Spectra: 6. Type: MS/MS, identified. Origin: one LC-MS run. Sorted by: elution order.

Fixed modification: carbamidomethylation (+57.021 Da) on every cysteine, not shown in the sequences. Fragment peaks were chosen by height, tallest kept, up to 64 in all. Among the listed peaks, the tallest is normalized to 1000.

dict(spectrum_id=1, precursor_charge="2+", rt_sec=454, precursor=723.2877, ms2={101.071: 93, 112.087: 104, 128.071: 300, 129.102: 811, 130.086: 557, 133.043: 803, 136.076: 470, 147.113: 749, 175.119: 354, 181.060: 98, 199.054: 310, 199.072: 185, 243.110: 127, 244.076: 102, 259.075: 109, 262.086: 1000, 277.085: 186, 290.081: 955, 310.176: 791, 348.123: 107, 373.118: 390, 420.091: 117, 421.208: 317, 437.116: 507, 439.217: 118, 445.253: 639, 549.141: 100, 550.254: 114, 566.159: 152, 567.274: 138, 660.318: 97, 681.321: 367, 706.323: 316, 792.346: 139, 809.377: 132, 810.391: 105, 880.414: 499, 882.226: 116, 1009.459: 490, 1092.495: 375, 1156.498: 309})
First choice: CEM[+15.9949]EAQNQEYK
Chance of being right: 99%
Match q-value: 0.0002 | Source protein: Keratin, type I cytoskeletal 15 (KRT15, P19012) | Position in protein: 380-390 | Organism: Homo sapiens | Measured neutral mass: 1444.561 Da
Matched peaks: 147.113 [y1] | 310.176 [y2] | 439.217 [y3] | 567.274 [y4] | 681.321 [y5] | 809.377 [y6] | 880.414 [y7] | 1009.459 [y8] | 1156.498 [y9] | 290.081 [b2] | 437.116 [b3] | 566.159 [b4] | 129.102 [y1-H2O] | 130.086 [y1-NH3] | 421.208 [y3-H2O] | 550.254 [y4-NH3] | 792.346 [y6-NH3] | 1092.495 [y9-CH4SO] | 373.118 [b3-CH4SO] | 133.043 [a1] | 262.086 [a2] | 243.110 [int. QN] | 259.075 [int. EM[+15.9949]-H2O] | 277.085 [int. EM[+15.9949]] | 348.123 [int. M[+15.9949]EA] | 101.071 [imm(Q)] | 136.076 [imm(Y)]

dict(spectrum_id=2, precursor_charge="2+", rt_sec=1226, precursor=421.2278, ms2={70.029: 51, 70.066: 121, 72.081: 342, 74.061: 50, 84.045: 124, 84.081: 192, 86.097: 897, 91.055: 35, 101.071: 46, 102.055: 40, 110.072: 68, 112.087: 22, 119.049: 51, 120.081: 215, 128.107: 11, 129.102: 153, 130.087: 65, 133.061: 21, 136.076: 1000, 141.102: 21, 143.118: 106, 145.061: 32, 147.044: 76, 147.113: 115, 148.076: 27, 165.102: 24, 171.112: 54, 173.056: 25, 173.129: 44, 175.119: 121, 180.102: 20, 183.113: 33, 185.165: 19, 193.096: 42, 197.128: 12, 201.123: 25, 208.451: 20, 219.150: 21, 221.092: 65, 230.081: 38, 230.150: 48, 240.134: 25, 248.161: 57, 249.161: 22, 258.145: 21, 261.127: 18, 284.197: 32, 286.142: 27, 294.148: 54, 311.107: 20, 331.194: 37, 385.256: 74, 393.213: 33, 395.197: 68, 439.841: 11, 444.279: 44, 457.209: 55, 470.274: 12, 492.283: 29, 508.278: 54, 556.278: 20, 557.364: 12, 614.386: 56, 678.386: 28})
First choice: YGILM[+15.9949]TK
Chance of being right: 99%
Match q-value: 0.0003 | Source protein: Unconventional myosin-Vc (MYO5C, Q9NQX4) | Position in protein: 699-705 | Organism: Homo sapiens | Measured neutral mass: 840.441 Da
Matched peaks: 147.113 [y1] | 248.161 [y2] | 395.197 [y3] | 508.278 [y4] | 678.386 [y6] | 221.092 [b2] | 129.102 [y1-H2O] | 130.087 [y1-NH3] | 230.150 [y2-H2O] | 444.279 [y4-CH4SO] | 557.364 [y5-CH4SO] | 614.386 [y6-CH4SO] | 193.096 [a2] | 143.118 [int. GI-CO] | 171.112 [int. GI] | 261.127 [int. LM[+15.9949]] | 284.197 [int. GIL] | 74.061 [imm(T)] | 84.081 [imm(K-NH3)] | 86.097 [imm(L/I)] | 136.076 [imm(Y)]

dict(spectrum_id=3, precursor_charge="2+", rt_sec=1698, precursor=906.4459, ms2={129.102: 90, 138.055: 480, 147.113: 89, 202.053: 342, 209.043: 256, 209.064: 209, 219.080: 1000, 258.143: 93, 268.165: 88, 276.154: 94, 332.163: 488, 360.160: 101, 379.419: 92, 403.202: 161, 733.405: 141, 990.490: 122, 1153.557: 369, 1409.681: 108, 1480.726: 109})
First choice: AM[+15.9949]LAQQYQEGTLSVEK
Chance of being right: 90%
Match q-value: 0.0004 | Source protein: Epiplakin (EPPK1, P58107) | Position in protein: 525-540 | Organism: Homo sapiens | Measured neutral mass: 1810.877 Da
Matched peaks: 147.113 [y1] | 276.154 [y2] | 733.405 [y7] | 1153.557 [y10] | 1409.681 [y12] | 1480.726 [y13] | 219.080 [b2] | 332.163 [b3] | 403.202 [b4] | 129.102 [y1-H2O] | 258.143 [y2-H2O] | 268.165 [b3-CH4SO]

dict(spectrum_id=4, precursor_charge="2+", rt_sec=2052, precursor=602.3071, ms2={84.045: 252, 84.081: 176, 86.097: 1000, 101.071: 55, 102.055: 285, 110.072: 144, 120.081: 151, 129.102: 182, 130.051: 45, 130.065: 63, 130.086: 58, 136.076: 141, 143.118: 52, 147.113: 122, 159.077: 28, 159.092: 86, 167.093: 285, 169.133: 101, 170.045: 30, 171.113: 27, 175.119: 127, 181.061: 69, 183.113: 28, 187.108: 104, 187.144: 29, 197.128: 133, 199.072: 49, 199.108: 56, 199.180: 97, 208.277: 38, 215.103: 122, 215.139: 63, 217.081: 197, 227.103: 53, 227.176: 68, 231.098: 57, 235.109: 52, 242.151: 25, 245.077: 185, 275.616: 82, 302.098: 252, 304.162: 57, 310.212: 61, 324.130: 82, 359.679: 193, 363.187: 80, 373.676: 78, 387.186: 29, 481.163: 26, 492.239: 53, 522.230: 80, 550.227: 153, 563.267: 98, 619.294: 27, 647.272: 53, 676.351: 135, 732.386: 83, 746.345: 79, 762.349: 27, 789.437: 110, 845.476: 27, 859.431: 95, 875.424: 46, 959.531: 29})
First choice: DEGLLLAESEK
Chance of being right: 99%
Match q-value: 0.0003 | Source protein: Rootletin (CROCC, Q5TZA2) | Position in protein: 1050-1060 | Organism: Homo sapiens | Measured neutral mass: 1202.600 Da
Matched peaks: 147.113 [y1] | 363.187 [y3] | 563.267 [y5] | 676.351 [y6] | 789.437 [y7] | 959.531 [y9] | 245.077 [b2] | 302.098 [b3] | 129.102 [y1-H2O] | 130.086 [y1-NH3] | 217.081 [a2] | 84.045 [imm(E-H2O)] | 84.081 [imm(K-NH3)] | 86.097 [imm(L/I)] | 102.055 [imm(E)]

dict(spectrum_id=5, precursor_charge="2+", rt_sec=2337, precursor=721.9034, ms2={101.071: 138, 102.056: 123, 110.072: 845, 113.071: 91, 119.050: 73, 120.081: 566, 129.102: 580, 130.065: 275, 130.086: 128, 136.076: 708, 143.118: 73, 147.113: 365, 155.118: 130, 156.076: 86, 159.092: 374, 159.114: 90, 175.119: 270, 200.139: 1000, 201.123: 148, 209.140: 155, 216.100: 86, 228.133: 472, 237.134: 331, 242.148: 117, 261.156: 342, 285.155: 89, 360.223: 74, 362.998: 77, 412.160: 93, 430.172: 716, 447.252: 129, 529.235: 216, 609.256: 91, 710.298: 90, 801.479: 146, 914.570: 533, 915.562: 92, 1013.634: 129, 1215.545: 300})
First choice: YEHVLGALLSVGGK
Chance of being right: 99%
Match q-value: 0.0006 | Source protein: Phosphatidylinositol 4-phosphate 3-kinase C2 domain-containing subunit alpha (PIK3C2A, O00443) | Position in protein: 1027-1040 | Organism: Homo sapiens | Measured neutral mass: 1441.792 Da
Matched peaks: 147.113 [y1] | 261.156 [y3] | 360.223 [y4] | 447.252 [y5] | 801.479 [y9] | 914.570 [y10] | 1013.634 [y11] | 430.172 [b3] | 529.235 [b4] | 129.102 [y1-H2O] | 130.086 [y1-NH3] | 412.160 [b3-H2O] | 201.123 [int. LS] | 209.140 [int. HV-CO] | 237.134 [int. HV] | 242.148 [int. LGA] | 102.056 [imm(E)] | 110.072 [imm(H)] | 136.076 [imm(Y)]

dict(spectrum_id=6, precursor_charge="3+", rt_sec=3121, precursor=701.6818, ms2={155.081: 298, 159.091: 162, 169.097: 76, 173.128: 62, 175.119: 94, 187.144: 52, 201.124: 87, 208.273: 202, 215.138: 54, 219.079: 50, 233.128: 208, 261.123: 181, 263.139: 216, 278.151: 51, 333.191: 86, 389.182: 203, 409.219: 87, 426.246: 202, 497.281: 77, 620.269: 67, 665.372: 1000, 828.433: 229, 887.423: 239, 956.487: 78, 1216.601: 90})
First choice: GPLPDFPYPYQYPAAPGPR
Chance of being right: 90%
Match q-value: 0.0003 | Source protein: Protein kintoun (DNAAF2, Q9NVR5) | Position in protein: 219-237 | Organism: Homo sapiens | Measured neutral mass: 2102.024 Da
Matched peaks: 175.119 [y1] | 426.246 [y4] | 497.281 [y5] | 665.372 [y7] | 333.191 [y7 2+] | 828.433 [y8] | 956.487 [y9] | 1216.601 [y11] | 155.081 [b2] | 887.423 [b8] | 409.219 [y4-NH3] | 169.097 [int. PA] | 233.128 [int. PY-CO] | 261.123 [int. PY] | 389.182 [int. PYQ] | 620.269 [int. PDFPY]

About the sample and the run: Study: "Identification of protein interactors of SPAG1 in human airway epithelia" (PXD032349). Taxon: Homo sapiens. The study seeks the protein interaction partners of the dynein axonemal assembly factor SPAG1 in human airway epithelia, to understand its role in assembling ciliary dynein arms and in primary ciliary dyskinesia. SPAG1 was immunoprecipitated and the co-purified proteins were identified by LC-MS/MS in three separate acquisition batches. SPAG1 immunoprecipitates were run briefly into SDS-PAGE, reduced, alkylated and digested with trypsin in gel, then desalted on C18. They were analysed by nanoLC (C18, 120 min) on a Q Exactive HF with data-dependent top-15 HCD. The enzyme used for digestion was trypsin. Spectra were acquired by HCD fragmentation; the instrument was Q Exactive HF.